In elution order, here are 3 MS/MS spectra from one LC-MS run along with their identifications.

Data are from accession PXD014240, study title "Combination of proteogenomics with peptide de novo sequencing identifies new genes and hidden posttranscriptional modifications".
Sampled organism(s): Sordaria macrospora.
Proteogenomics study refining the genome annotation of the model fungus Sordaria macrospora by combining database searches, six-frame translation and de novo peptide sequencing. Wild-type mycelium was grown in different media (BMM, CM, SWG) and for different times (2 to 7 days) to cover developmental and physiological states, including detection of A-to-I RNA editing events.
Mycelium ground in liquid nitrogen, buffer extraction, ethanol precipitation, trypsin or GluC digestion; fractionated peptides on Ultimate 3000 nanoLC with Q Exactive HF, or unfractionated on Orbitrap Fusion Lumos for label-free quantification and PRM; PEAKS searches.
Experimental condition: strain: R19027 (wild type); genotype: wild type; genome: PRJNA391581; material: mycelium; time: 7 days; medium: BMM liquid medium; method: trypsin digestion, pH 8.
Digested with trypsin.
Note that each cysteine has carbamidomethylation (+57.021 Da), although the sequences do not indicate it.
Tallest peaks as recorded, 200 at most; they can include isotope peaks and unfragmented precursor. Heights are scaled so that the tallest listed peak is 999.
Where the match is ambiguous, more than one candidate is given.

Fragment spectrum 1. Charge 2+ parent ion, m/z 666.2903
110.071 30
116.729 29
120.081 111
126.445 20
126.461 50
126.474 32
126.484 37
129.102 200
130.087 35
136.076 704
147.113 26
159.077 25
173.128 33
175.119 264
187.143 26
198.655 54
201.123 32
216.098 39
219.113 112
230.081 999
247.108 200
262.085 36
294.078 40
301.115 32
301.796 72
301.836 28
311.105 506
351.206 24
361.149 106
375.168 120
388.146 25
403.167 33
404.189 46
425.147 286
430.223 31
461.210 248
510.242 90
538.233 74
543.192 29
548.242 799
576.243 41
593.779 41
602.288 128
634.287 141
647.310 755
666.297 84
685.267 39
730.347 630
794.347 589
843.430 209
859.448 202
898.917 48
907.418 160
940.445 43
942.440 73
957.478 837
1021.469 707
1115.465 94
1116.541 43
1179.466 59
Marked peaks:
m/z 175.119: y1 +R
m/z 404.189: y4 +GGD
m/z 461.210: y5 +G
m/z 548.242: y6 +S
m/z 647.310: y7 +V
m/z 794.347: y8 +M(+15.99)
m/z 1021.469: y10 +NL
m/z 311.105: b2 +YM(+15.99)
m/z 425.147: b3 +N
m/z 538.233: b4 +L
m/z 685.267: b5 +M(+15.99)
m/z 730.347: y8-CH4SO
m/z 843.430: y9-CH4SO
m/z 957.478: y10-CH4SO
m/z 576.243: y11-NH3++
m/z 247.108: b2-CH4SO
m/z 361.149: b3-CH4SO
m/z 634.287: precursor-CH4SO++
m/z 262.085: int(M(+15.99)N)
m/z 375.168: int(M(+15.99)NL)
m/z 136.076: Y immonium
Peptide call: YM(+15.99)NLM(+15.99)VSGGGDR (confidence 0.99)

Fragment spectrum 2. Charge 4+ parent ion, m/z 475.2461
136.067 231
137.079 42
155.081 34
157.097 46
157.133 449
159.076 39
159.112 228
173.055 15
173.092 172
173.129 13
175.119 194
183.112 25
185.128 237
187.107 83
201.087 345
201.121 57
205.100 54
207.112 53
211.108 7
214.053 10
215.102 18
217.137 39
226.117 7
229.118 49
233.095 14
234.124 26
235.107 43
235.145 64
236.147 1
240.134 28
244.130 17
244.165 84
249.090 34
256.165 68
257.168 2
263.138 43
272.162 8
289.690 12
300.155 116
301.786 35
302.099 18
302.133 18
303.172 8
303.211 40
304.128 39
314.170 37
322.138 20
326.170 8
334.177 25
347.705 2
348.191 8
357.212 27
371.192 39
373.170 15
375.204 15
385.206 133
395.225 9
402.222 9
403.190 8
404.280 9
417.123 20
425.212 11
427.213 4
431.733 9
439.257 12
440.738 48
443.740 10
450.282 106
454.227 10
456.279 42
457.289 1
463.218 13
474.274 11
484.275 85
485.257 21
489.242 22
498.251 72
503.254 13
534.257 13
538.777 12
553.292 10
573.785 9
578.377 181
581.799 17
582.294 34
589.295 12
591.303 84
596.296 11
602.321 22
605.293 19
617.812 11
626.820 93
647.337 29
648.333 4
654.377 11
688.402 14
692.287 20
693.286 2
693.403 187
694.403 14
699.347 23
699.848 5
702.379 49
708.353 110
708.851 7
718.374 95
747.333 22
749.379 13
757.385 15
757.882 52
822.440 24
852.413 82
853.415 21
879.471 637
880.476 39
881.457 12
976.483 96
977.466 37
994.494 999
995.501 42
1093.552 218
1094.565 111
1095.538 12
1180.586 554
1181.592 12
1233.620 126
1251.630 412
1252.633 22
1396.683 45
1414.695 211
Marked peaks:
m/z 175.119: y1 +R
m/z 303.211: y2 +K
m/z 450.282: y3 +F
m/z 578.377: y4 +K
m/z 289.690: y4++
m/z 693.403: y5 +D
m/z 822.440: y6 +E
m/z 879.471: y7 +G
m/z 994.494: y8 +D
m/z 1093.552: y9 +V
m/z 1180.586: y10 +S
m/z 1251.630: y11 +A
m/z 1414.695: y12 +Y
m/z 757.385: y13++ +V
m/z 185.128: b2 +AL
m/z 256.165: b3 +A
m/z 385.206: b4 +E
m/z 484.275: b5 +V
m/z 647.337: b6 +Y
m/z 718.374: b7 +A
m/z 976.483: y8-H2O
m/z 977.466: y8-NH3
m/z 489.242: y8-NH3++
m/z 538.777: y9-NH3++
m/z 581.799: y10-H2O++
m/z 582.294: y10-NH3++
m/z 1233.620: y11-H2O
m/z 617.812: y11-NH3++
m/z 1396.683: y12-H2O
m/z 157.133: a2
m/z 357.212: a4
m/z 456.279: a5
m/z 159.076: int(AS)
m/z 159.112: int(SV-CO)
m/z 173.055: int(DG)
m/z 173.092: int(AE-CO)
m/z 187.107: int(SV)
m/z 201.087: int(AE)
m/z 201.121: int(EV-CO)
m/z 207.112: int(YA-CO)
m/z 211.108: int(EV-H2O)
m/z 215.102: int(VD)
m/z 229.118: int(EV)
m/z 235.107: int(YA)
m/z 235.145: int(VY-CO)
m/z 244.130: int(DK)
m/z 263.138: int(VY)
m/z 300.155: int(AEV)
m/z 302.099: int(DGE)
m/z 302.133: int(SVD)
m/z 304.128: int(YAS-H2O)
m/z 314.170: int(LAE)
m/z 322.138: int(YAS)
m/z 334.177: int(VYA)
m/z 373.170: int(EDK)
m/z 417.123: int(DGED)
m/z 463.218: int(AEVY)
m/z 236.147: int(VY-CO) 13C
m/z 257.168: b3 13C
m/z 694.403: y5 13C
m/z 880.476: y7 13C
m/z 995.501: y8 13C
m/z 1094.565: y9 13C
m/z 1181.592: y10 13C
m/z 1252.633: y11 13C
Peptide call: ALAEVYASVDGEDKFKR (confidence 0.99)

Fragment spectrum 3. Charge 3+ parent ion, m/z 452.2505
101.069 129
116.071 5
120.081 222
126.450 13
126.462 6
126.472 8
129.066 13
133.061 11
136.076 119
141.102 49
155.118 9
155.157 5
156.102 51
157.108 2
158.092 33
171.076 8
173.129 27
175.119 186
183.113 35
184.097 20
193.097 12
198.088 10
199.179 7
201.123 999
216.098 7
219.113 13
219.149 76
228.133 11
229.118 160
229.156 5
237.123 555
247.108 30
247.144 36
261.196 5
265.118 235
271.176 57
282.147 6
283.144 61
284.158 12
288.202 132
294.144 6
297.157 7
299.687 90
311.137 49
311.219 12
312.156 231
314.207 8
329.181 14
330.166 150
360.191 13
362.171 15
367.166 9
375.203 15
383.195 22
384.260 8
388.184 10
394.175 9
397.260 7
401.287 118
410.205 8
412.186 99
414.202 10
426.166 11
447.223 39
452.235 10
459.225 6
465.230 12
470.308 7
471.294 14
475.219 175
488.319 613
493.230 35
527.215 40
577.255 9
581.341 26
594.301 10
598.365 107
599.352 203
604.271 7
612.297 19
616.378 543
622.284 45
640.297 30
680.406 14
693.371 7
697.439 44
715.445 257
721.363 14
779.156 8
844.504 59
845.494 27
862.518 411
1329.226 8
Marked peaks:
m/z 175.119: y1 +R
m/z 288.202: y2 +L
m/z 401.287: y3 +L
m/z 488.319: y4 +S
m/z 616.378: y5 +Q
m/z 715.445: y6 +V
m/z 862.518: y7 +F
m/z 229.118: b2 +DI
m/z 330.166: b3 +T
m/z 493.230: b4 +Y
m/z 640.297: b5 +F
m/z 157.108: y1-H2O
m/z 158.092: y1-NH3
m/z 271.176: y2-NH3
m/z 384.260: y3-NH3
m/z 470.308: y4-H2O
m/z 471.294: y4-NH3
m/z 598.365: y5-H2O
m/z 599.352: y5-NH3
m/z 299.687: y5-H2O++
m/z 697.439: y6-H2O
m/z 844.504: y7-H2O
m/z 845.494: y7-NH3
m/z 312.156: b3-H2O
m/z 475.219: b4-H2O
m/z 622.284: b5-H2O
m/z 201.123: a2
m/z 198.088: int(QS-H2O)
m/z 216.098: int(QS)
m/z 219.149: int(FV-CO)
m/z 228.133: int(VQ)
m/z 237.123: int(TY-CO)
m/z 247.108: int(TY-H2O)
m/z 247.144: int(FV)
m/z 265.118: int(TY)
m/z 283.144: int(YF-CO)
m/z 311.137: int(YF)
m/z 314.207: int(SLL)
m/z 329.181: int(QSL)
m/z 375.203: int(FVQ)
m/z 394.175: int(TYF-H2O)
m/z 410.205: int(YFV)
m/z 412.186: int(TYF)
m/z 120.081: F immonium
m/z 136.076: Y immonium
Peptide call: DITYFVQSLLR (confidence 0.99)